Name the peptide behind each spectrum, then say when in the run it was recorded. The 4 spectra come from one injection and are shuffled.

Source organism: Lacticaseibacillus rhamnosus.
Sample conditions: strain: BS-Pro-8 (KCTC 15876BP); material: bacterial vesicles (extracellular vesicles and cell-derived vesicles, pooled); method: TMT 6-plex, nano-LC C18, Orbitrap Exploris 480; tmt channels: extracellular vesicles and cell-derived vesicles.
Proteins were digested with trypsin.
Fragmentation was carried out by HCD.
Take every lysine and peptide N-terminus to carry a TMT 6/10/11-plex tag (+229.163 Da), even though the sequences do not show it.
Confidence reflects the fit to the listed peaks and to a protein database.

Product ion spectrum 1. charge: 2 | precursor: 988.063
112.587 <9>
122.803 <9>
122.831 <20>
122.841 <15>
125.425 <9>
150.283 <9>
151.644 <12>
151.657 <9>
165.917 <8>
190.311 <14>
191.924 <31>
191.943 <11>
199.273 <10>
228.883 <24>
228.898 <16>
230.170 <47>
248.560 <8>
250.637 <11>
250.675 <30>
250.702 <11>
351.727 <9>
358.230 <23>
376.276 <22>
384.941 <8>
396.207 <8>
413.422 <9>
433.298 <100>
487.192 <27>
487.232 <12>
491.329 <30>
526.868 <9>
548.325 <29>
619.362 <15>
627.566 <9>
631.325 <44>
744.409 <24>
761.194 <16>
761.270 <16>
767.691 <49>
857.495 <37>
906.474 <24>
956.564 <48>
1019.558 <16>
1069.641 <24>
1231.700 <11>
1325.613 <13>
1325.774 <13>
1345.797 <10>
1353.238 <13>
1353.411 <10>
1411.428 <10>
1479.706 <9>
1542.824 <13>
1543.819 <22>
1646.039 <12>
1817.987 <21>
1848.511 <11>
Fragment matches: 376.276: y1 +K | 433.298: y2 +G | 548.325: y3 +N(+0.98) | 619.362: y4 +A | 906.474: y7 +GTE | 1019.558: y8 +L | 1231.700: y10 +LV | 358.230: b1 +Q | 631.325: b4 +ASD | 744.409: b5 +I | 857.495: b6 +L | 956.564: b7 +V | 1069.641: b8 +L | 1542.824: b13 | 230.170: intact tag | 1543.819: b13+i
Likeliest peptide: QASDILVLGTEAN(+0.98)GK
Reliability: very strong, 99%
Elution time: 118.5 minutes

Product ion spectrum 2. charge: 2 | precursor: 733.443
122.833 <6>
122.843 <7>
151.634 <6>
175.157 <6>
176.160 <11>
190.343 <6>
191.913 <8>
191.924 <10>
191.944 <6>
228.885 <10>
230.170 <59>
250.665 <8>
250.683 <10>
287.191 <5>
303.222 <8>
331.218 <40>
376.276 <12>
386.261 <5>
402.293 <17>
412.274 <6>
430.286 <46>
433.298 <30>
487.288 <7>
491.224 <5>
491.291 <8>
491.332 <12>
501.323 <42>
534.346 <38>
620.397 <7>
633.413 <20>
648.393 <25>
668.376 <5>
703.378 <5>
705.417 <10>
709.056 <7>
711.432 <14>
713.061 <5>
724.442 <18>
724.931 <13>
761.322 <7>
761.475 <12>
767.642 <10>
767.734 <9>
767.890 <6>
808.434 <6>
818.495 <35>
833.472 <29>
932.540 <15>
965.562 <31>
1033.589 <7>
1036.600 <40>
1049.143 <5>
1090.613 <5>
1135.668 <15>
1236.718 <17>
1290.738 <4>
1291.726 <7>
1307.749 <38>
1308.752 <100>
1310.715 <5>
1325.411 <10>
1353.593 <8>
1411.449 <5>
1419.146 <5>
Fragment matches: 376.276: y1 +K | 433.298: y2 +G | 534.346: y3 +T | 633.413: y4 +V | 761.475: y5 +Q | 818.495: y6 +G | 965.562: y7 +F | 1036.600: y8 +A | 1135.668: y9 +V | 331.218: b1 +T | 430.286: b2 +V | 501.323: b3 +A | 648.393: b4 +F | 705.417: b5 +G | 833.472: b6 +Q | 932.540: b7 +V | 1033.589: b8 +T | 1090.613: b9 +G | 412.274: b2-18 | 303.222: a1 | 402.293: a2 | 620.397: a4 | 724.442: precursor-18(2+) | 724.931: precursor-17(2+) | 230.170: intact tag
Likeliest peptide: TVAFGQVTGK
Reliability: very strong, 99%
Elution time: 86.9 minutes

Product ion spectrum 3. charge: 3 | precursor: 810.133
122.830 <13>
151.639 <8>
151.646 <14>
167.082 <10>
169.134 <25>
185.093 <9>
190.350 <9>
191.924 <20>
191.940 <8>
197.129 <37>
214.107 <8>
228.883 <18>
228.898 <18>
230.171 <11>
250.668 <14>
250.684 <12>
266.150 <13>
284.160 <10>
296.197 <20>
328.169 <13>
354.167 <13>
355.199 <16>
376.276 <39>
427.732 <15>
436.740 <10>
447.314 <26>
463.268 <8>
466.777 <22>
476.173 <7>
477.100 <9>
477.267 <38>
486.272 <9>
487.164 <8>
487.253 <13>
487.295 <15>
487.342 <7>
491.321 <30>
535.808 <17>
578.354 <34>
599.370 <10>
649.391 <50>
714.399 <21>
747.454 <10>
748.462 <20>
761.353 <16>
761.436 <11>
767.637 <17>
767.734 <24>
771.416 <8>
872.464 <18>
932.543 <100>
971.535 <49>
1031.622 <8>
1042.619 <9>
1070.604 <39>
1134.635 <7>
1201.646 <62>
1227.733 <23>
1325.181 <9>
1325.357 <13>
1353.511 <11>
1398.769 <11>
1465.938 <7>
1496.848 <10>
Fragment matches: 376.276: y1 +K | 447.314: y2 +A | 578.354: y3 +M | 649.391: y4 +A | 748.462: y5 +V | 932.543: y7 +PS | 466.777: y7(2+) | 1031.622: y8 +V | 1227.733: y10 +PV | 599.370: b3 +LQQ | 714.399: b4 +N(+0.98) | 771.416: b5 +G | 872.464: b6 +T | 971.535: b7 +V | 1070.604: b8 +V | 1201.646: b9 +M | 1496.848: b12 +PVV | 167.082: PS-18 internal | 169.134: PV-28 internal | 185.093: PS internal | 197.129: PV internal | 266.150: VPS-18 internal | 284.160: VPS internal | 296.197: PVV internal | 328.169: VMP internal | 355.199: PSVA internal | 230.171: intact tag
Likeliest peptide: LQQN(+0.98)GTVVMPVVPSVAMAK
Reliability: very strong, 99%
Elution time: 140.7 minutes

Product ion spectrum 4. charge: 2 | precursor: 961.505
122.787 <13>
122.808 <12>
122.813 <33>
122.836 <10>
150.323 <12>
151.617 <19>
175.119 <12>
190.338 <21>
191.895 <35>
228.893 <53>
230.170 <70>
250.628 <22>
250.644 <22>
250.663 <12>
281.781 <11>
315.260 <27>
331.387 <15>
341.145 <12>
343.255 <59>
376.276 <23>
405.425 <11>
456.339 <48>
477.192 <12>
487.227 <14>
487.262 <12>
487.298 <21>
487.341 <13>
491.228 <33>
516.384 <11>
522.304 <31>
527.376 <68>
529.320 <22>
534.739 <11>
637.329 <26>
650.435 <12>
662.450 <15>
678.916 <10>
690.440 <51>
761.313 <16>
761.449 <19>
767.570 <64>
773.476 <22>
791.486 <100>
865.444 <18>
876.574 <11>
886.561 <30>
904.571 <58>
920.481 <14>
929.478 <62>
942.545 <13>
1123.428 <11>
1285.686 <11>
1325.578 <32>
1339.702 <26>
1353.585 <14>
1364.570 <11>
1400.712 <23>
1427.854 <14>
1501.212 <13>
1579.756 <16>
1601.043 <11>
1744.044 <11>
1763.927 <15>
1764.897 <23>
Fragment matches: 175.119: y1 +R | 522.304: y4 +IYA | 637.329: y5 +D | 865.444: y7 +LD | 1579.756: y14 | 343.255: b1 +I | 529.320: b3 +GQ(+0.98) | 942.545: b7 | 1285.686: b10 +DLD | 1400.712: b11 +D | 315.260: a1 | 230.170: intact tag
Likeliest peptide: IGQ(+0.98)VNTVDLDDIYAR
Reliability: strong, 95%
Elution time: 125.5 minutes